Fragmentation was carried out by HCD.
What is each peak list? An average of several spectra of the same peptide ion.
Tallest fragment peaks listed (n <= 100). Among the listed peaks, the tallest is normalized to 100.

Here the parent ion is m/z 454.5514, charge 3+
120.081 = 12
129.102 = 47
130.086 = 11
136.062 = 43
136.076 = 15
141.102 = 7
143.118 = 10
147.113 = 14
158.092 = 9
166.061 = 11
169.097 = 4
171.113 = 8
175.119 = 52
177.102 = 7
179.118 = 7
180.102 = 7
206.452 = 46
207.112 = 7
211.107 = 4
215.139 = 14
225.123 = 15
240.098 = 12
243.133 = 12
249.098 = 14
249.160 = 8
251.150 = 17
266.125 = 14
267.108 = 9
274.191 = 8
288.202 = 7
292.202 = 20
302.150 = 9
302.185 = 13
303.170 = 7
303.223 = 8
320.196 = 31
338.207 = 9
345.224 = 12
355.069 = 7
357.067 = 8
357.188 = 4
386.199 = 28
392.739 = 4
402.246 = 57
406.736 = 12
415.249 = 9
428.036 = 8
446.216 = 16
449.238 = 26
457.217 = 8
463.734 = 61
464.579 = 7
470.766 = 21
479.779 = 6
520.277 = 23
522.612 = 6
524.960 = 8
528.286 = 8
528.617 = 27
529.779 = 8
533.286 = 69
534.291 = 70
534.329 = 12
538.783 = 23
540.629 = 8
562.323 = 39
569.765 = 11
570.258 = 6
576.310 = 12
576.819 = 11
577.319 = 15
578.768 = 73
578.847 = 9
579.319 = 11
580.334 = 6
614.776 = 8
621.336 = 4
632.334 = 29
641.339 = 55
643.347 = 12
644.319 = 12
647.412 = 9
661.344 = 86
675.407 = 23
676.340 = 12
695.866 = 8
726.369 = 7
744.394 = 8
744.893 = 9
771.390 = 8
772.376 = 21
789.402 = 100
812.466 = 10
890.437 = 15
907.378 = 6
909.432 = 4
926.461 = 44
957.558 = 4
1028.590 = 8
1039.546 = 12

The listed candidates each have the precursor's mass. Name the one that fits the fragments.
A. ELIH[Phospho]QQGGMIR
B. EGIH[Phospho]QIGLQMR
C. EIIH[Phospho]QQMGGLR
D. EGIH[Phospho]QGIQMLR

Candidate C.

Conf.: very high
Marked peaks:
* 175.119 = y1
* 288.202 = y2
* 345.224 = y3
* 402.246 = y4
* 533.286 = y5
* 661.344 = y6
* 789.402 = y7
* 243.133 = b2
* 158.092 = y1-NH3
* 644.319 = y6-NH3
* 772.376 = y7-NH3
* 225.123 = b2-H2O
* 338.207 = b3-H2O
* 215.139 = a2